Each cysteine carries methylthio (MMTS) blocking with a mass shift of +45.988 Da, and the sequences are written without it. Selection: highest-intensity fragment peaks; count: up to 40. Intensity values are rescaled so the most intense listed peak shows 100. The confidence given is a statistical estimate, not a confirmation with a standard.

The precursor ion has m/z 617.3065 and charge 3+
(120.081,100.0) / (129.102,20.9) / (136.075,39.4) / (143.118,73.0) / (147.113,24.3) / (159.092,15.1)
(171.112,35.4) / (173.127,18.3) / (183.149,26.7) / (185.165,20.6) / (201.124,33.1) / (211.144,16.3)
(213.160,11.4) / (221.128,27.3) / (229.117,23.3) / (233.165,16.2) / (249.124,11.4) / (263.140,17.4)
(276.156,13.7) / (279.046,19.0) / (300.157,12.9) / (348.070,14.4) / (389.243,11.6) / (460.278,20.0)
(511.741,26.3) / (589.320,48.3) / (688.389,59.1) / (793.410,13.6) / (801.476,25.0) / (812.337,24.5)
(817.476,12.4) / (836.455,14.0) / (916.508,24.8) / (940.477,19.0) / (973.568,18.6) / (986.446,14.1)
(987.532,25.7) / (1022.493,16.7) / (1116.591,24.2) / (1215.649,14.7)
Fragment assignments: y1 147.11 | y2 276.16 | y3 389.24 | y4 460.28 | y5 589.32 | y6 688.39 | y7 801.48 | y8 916.51 | y9 987.53 | y10 1116.59 | y11 1215.65 | b2 171.11 | y1-H2O 129.10 | a2 143.12 | internal VEA 300.16
Proposed peptide: GLCESVVEADLVEALEK [0.99]
Monoisotopic mass: 1848.8849 Da
Mass error: +6.9 ppm
Intensity explained: 43%
Backbone bonds with an ion: 12 of 16
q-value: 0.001
Observed mass: 1848.898 Da
Order not shown by the fragments: G1-L2, C3-V6

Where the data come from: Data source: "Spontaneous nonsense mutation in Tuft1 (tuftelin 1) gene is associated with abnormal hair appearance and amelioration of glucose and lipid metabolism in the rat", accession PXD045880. The sample material stems from Rattus norvegicus. The peptides come from proteins digested with trypsin. Instrument: Orbitrap Exploris 480, HCD.